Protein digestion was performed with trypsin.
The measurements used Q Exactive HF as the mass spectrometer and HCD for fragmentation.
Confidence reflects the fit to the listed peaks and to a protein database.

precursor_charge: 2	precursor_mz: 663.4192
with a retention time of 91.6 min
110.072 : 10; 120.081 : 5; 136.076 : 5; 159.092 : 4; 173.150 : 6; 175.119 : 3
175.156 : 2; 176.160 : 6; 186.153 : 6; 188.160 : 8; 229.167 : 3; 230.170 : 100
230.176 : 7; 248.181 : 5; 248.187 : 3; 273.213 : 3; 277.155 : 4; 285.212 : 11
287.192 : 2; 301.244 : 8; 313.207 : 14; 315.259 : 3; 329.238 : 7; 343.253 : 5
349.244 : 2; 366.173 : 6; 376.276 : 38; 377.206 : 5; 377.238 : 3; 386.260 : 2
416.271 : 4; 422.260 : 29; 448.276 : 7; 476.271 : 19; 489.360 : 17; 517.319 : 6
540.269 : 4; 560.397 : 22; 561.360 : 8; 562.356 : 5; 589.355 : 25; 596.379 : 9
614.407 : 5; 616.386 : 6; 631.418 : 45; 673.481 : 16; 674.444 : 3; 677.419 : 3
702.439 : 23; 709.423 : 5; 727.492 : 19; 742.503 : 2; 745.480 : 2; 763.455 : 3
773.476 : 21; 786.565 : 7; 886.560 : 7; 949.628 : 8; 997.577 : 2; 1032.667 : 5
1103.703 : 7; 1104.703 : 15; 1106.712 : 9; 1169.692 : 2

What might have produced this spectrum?
1) [+229.1629]-M[+15.9949]YLLALK[+229.1629] | very high, 99%

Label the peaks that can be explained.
{"y1": 376.276, "y2": 489.360, "y3": 560.397, "y4": 673.481, "y5": 786.565, "y6": 949.628, "b1": 377.206, "b2": 540.269, "b2-64": 476.271, "b3-64": 589.355, "b4-64": 702.439, "b5-64": 773.476, "b6-64": 886.560, "precursor-64^2+": 631.418, "Y immonium": 136.076, "intact tag": 230.170}
Probable second peptide in the scan: [+229.1629]-VSTVFWK[+229.1629], 2+, precursor 662.91. Ions: b2 416.271, b3 517.319, y2 562.356, b4 616.386, y3 709.423, b5 763.455